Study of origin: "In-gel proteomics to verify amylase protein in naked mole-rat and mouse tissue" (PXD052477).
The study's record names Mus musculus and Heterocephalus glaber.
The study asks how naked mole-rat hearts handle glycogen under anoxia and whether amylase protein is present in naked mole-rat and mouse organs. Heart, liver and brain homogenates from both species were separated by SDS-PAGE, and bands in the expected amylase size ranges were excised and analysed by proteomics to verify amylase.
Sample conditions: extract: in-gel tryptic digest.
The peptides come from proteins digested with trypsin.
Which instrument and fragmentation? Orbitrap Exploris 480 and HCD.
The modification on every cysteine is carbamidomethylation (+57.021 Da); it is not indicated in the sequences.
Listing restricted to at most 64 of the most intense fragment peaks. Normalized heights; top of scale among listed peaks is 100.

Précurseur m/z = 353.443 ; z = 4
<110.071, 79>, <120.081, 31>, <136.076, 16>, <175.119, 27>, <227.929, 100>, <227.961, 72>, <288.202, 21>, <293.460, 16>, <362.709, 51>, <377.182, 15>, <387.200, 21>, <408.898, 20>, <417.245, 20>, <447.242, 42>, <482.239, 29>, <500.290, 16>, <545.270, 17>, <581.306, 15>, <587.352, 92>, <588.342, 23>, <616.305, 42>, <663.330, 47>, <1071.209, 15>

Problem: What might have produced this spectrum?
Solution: ADRTTAAHGLELR
Reliability: near certain, 99%
Next best: none in contention

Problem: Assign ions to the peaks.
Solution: 175.119 is y1 | 288.202 is y2 | 417.245 is y3 | 587.352 is y5 | 362.709 is y6(2+) | 408.898 is y11(3+) | 447.242 is y12(3+) | 545.270 is b5 | 616.305 is b6 | 110.071 is imm H

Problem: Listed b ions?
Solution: b5 and b6.

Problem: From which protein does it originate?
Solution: Asparagine synthetase [glutamine-hydrolyzing] (Asns, Q61024, Mus musculus), residues 405 to 417 (shared; other genes: 1).

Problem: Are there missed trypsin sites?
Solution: 1 missed: after R3.